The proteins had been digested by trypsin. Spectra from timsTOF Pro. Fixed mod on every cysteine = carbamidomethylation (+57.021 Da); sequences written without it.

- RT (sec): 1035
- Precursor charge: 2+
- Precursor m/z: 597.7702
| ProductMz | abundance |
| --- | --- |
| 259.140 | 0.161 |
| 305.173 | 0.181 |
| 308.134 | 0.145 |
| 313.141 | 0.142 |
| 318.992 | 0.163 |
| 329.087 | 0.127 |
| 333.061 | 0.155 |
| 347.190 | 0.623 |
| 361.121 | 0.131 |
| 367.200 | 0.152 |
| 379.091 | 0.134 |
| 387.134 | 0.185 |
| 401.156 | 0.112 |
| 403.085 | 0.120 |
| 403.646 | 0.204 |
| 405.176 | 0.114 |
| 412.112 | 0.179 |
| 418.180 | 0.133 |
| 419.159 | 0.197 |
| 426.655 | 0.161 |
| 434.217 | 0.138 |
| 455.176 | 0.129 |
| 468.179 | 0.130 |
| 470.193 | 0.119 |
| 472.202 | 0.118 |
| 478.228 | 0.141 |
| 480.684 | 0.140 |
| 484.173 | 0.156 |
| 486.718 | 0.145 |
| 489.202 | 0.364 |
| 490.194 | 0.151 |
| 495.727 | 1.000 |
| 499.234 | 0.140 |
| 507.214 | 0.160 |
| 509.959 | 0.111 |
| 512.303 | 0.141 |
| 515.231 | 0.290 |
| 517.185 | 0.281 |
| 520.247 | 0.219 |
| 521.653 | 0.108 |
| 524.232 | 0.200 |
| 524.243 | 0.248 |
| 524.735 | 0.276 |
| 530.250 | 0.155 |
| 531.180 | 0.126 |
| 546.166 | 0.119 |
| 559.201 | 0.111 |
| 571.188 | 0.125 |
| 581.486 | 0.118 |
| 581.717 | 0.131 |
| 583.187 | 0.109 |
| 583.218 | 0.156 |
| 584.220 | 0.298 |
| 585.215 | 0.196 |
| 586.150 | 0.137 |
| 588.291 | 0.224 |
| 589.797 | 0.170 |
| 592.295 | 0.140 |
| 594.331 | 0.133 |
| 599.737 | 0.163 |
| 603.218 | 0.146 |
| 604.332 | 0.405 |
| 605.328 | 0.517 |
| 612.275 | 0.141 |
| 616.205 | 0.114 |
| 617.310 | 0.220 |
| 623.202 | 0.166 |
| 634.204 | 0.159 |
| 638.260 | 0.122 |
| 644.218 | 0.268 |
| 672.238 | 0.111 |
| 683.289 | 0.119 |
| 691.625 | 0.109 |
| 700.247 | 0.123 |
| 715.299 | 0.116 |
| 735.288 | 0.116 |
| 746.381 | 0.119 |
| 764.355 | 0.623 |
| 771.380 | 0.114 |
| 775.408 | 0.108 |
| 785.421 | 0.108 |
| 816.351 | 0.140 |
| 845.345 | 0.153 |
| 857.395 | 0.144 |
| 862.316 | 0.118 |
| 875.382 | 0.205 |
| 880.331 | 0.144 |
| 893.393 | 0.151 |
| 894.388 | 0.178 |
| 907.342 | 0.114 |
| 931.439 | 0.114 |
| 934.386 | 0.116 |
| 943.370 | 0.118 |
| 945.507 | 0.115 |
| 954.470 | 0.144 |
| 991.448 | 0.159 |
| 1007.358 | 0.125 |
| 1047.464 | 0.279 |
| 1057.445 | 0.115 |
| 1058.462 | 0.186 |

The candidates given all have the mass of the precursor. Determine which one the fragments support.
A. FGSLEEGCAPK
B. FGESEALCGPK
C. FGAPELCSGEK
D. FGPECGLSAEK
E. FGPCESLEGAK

D, namely FGPECGLSAEK. A count of matched b and y ions gives 3 for A, 3 for B, 3 for C, 8 for D and 5 for E.

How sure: high, 99%
Peak annotations:
347.190,y3
434.217,y4
486.718,y9-H2O 2+
495.727,y9 2+
515.231,y10-H2O 2+
524.243,y10 2+
604.332,y6
764.355,y7
875.382,y8-H2O
893.393,y8
1047.464,y10